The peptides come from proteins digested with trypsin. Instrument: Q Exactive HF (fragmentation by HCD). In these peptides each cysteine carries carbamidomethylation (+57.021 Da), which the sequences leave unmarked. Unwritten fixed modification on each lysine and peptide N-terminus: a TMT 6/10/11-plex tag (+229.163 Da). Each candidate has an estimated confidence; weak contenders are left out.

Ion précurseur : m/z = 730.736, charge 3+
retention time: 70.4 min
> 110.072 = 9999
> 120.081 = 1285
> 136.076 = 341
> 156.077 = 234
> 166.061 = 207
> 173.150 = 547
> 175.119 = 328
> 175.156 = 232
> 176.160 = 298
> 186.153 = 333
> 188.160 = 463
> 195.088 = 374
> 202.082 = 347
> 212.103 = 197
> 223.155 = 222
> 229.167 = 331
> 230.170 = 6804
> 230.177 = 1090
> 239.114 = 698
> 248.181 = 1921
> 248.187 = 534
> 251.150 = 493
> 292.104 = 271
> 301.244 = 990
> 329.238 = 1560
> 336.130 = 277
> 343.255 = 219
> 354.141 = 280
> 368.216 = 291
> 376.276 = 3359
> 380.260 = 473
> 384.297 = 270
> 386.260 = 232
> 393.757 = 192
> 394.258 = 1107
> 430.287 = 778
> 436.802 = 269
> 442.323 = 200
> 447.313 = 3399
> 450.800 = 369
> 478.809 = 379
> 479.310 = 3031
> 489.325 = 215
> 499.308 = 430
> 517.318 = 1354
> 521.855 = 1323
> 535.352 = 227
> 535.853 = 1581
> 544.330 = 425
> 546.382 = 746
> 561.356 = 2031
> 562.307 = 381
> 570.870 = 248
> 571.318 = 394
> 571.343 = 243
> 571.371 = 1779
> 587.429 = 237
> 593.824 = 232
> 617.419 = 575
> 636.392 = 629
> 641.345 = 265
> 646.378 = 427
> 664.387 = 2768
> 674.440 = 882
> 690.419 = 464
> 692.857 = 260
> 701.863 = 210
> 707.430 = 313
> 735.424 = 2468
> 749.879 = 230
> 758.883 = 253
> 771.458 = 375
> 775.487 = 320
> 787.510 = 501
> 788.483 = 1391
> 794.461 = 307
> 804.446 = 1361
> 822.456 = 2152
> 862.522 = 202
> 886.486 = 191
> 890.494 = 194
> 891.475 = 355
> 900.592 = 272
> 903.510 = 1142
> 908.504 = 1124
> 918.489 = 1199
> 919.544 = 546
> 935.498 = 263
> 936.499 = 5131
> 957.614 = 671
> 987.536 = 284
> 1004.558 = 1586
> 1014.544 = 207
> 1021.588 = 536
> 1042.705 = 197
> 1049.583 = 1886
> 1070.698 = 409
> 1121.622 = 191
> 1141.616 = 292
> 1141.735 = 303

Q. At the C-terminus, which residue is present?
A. K (lysine).

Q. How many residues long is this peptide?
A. Peptide length = 16 residues.

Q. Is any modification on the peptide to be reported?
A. No, none to report.

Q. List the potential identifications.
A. {"VTSFASNLHTDNLNAK": "99%"}

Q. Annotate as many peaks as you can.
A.
  110.072 Imm-H
  120.081 Imm-F
  202.082 SN internal
  223.155 LH-CO internal
  230.170 intact tag
  239.114 HT internal
  251.150 LH internal
  301.244 a1+
  329.238 b1+
  336.130 HTD-H2O internal
  354.141 HTD internal
  376.276 y1+
  430.287 b2+
  447.313 y2+
  489.325 a3+
  499.308 b3-H2O+
  517.318 b3+
  544.330 y3-NH3+
  561.356 y3+
  562.307 y8-H2O++
  571.318 y8++
  593.824 b9++
  636.392 a4+
  646.378 b4-H2O+
  664.387 b4+
  674.440 y4+
  692.857 b11-H2O++
  701.863 b11++
  707.430 a5+
  735.424 b5+
  749.879 b12-H2O++
  758.883 b12++
  771.458 y5-NH3+
  788.483 y5+
  794.461 a6+
  804.446 b6-H2O+
  822.456 b6+
  886.486 y6-NH3+
  903.510 y6+
  908.504 a7+
  918.489 b7-H2O+
  936.499 b7+
  987.536 y7-NH3+
  1004.558 y7+
  1021.588 a8+
  1049.583 b8+
  1141.616 y8+
Probably mixed in: KAEIGIAMGSGTAVAK (3+), giving y3+ 546.382, y4+ 617.419, y6+ 775.487, b3+ 787.510, y7+ 862.522, b4+ 900.592, y8+ 919.544, b5+ 957.614, b6+ 1070.698, y10+ 1121.622, b7+ 1141.735